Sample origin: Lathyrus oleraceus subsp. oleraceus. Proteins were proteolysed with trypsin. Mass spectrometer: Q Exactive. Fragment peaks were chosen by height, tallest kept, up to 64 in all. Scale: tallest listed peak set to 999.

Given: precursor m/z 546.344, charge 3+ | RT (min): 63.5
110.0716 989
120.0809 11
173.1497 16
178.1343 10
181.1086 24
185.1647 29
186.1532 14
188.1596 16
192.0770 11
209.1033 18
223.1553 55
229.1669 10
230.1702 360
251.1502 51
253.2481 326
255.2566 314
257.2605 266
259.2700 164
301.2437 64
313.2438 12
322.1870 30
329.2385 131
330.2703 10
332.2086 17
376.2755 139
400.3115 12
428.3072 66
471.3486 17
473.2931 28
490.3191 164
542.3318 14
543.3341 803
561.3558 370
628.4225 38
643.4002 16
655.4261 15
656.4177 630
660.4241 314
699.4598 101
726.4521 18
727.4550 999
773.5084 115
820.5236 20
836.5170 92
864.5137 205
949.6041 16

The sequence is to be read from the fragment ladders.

At charge 3+, a precursor m/z of 546.344 gives a neutral mass of 1636.010 Da.

Beginning at water plus a proton (19.018), read the y ions from the C-terminus:
y1 376.2755: +357.2577 = K(+229.16)
y2 490.3191: +114.0436 = N
y3 561.3558: +71.0367 = A
y4 660.4241: +99.0683 = V
y5 773.5084: +113.0843 = L/I
Interval from the last y ion to the full peptide (MH+): 863.51 = an unresolved gap

b-ion series, N-terminus onward, starting at 1.007 (a proton):
b1 329.2385: +328.2312 = V with the terminal +229.16
b2 428.3072: +99.0687 = V
b3 543.3341: +115.0269 = D
b4 656.4177: +113.0836 = L/I
b5 727.4550: +71.0373 = A
b6 864.5137: +137.0587 = H

(+229.16)-VVDLAHLVANK(+229.16), calculated mass 1636.008 Da, is the peptide that was matched. These steps cannot tell L from I.

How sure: 0.99
Annotation: 110.07 imm H | 181.11 internal-AH-28 | 209.10 internal-AH | 223.16 internal-HL-28 | 230.17 whole tag | 251.15 internal-HL | 301.24 a1 | 322.19 internal-LAH | 329.24 b1 | 376.28 y1 | 400.31 a2 | 428.31 b2 | 473.29 y2-17 | 490.32 y2 | 543.33 b3 | 561.36 y3 | 628.42 a4 | 643.40 y4-17 | 656.42 b4 | 660.42 y4 | 699.46 a5 | 727.46 b5 | 773.51 y5 | 836.52 a6 | 864.51 b6